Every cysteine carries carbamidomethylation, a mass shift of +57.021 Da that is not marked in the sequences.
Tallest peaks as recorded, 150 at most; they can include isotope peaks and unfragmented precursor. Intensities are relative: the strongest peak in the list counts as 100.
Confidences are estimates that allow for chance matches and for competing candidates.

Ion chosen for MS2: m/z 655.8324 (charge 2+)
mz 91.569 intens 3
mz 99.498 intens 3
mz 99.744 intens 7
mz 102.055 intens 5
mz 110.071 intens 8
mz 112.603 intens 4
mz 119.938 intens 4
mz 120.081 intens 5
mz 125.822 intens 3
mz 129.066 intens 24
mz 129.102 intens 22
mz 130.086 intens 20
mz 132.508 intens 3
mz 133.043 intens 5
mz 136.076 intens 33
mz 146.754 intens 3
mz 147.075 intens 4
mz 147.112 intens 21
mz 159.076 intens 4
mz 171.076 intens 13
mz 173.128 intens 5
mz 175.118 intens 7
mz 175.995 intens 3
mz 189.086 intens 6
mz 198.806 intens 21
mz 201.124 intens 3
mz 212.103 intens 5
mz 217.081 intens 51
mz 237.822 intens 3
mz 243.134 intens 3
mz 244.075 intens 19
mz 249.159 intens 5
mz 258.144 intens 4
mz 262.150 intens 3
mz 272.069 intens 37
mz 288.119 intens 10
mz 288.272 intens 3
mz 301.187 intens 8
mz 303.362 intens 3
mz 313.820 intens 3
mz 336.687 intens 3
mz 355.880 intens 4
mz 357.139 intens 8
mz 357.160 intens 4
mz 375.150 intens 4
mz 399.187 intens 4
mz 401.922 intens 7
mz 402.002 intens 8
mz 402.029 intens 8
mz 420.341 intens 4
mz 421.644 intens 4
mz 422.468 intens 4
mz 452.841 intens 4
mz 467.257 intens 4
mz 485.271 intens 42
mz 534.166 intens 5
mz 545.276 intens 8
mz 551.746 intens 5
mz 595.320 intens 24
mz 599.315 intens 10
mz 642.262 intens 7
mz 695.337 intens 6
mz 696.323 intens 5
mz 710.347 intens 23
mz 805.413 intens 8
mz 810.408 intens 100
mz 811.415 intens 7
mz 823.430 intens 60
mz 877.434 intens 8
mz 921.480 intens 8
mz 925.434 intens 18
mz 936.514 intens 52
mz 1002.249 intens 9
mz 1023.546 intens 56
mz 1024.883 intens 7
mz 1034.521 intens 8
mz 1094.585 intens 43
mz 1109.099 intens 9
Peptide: TDASLLDRYEK
Estimated confidence: near certain, 99%
Alternatives: none found
Formula: C56H91N15O21; Calculated mass: 1309.6514 Da; Precursor mass error: -0.9 ppm; Matched intensity: 47%; Backbone bonds with an ion: 7 of 10; Protein's organism: Schistosoma mansoni; Measured neutral mass: 1309.650 Da; Order not shown by the fragments: T1-D2, R8-E10
Fragment matches: 823.430 = y6; 1023.546 = y8; 936.514 = y7; 217.081 = b2; 1094.585 = y9; 136.076 = imm Y; 595.320 = y4; 710.347 = y5; 129.102 = y1-H2O; 147.112 = y1; 130.086 = y1-NH3; 288.119 = b3; 805.413 = y6-H2O; 357.139 = b4-H2O; 189.086 = a2; 173.128 = internal SL-CO; 102.055 = imm E; 375.150 = b4; 258.144 = y2-H2O; 159.076 = internal AS; 201.124 = internal SL

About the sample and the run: Species sampled: Schistosoma mansoni. The proteins underwent trypsin digestion. Tandem mass spectra were obtained on Q Exactive HF.